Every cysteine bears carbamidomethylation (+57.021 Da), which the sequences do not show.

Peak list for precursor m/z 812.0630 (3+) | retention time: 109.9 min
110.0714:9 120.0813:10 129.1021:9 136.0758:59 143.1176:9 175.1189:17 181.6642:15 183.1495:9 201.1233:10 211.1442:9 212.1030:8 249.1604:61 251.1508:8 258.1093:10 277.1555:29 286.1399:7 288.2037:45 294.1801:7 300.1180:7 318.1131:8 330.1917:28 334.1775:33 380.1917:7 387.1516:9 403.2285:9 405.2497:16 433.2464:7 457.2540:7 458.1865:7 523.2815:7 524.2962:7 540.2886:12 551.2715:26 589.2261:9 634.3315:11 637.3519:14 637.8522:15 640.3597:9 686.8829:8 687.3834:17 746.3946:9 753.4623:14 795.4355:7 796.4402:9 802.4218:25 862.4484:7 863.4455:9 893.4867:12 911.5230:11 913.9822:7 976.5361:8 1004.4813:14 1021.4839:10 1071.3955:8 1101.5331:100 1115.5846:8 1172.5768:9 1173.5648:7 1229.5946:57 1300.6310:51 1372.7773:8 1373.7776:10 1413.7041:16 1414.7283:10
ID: YLGVMADAAEIAGAPSDYVHDLR
Estimated probability: 0.99
Next best: -
Mods: none; Share of listed intensity explained: 61%; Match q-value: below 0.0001; Taxon: Mycobacterium tuberculosis; Order not fixed by the main ion series: Y1-L2, M5-E10, S16-D17, Y18-V19
What each peak is:
mz,ion
110.0714,imm. H
136.0758,imm. Y
175.1189,y1
249.1604,a2
258.1093,int(ADA)
277.1555,b2
288.2037,y2
300.1180,int(PSD)
318.1131,int(MAD)
334.1775,b3
387.1516,int(DAAE)
403.2285,y3
405.2497,a4
433.2464,b4
540.2886,y4
551.2715,y9^2
802.4218,y6
1004.4813,y8
1101.5331,y9
1172.5768,y10
1229.5946,y11
1300.6310,y12
1413.7041,y13

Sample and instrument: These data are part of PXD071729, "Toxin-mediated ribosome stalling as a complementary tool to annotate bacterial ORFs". The sample originates from Mycobacterium tuberculosis H37Rv. Enzyme used for proteolysis: trypsin. Spectra were acquired on Orbitrap Eclipse.